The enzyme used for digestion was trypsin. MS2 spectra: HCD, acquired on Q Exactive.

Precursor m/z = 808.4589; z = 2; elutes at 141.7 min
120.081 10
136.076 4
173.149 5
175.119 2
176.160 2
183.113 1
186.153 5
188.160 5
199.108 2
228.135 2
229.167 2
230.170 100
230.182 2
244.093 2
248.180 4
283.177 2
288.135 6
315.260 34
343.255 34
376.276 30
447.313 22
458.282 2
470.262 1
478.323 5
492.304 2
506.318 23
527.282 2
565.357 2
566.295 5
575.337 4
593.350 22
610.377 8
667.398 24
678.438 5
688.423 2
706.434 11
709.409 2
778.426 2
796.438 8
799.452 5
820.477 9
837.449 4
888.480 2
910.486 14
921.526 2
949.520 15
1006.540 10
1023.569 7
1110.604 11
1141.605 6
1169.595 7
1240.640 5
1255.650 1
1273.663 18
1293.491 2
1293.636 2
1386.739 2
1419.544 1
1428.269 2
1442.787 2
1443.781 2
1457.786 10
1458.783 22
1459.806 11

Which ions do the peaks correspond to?
376.276	y1
447.313	y2
610.377	y3
667.398	y4
796.438	y5
910.486	y6
1023.569	y7
1110.604	y8
1273.663	y9
343.255	b1
506.318	b2
593.350	b3
706.434	b4
820.477	b5
949.520	b6
1006.540	b7
1169.595	b8
1240.640	b9
778.426	y5-H2O
1255.650	y9-H2O
575.337	b3-H2O
688.423	b4-H2O
315.260	a1
478.323	a2
565.357	a3
678.438	a4
921.526	a6
1141.605	a8
799.452	precursor-H2O^2
228.135	internal LN
244.093	internal NE
136.076	Imm-Y
230.170	intact tag

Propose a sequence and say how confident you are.
(tmt)-IYSLNEGYAK(tmt) [99%]

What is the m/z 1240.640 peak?
The ion observed at m/z 1240.640 is b9. It represents the first 9 residues (IYSLNEGYA), charge 1+.